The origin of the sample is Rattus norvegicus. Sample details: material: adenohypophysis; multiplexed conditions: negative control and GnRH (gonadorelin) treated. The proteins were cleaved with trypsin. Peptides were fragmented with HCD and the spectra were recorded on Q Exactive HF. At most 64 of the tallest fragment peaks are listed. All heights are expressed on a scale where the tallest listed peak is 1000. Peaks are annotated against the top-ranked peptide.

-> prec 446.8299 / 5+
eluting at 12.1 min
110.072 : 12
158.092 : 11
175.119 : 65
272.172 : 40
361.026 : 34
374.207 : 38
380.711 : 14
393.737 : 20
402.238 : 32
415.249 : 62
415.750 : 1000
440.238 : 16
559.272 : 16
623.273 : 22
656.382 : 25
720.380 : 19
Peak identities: 175.119 y(1) | 158.092 y(1)-NH3 | 110.072 immonium H
Matches:
#1 (+229.16)-SSTQLHELTPHHQSGGER [low, 60%]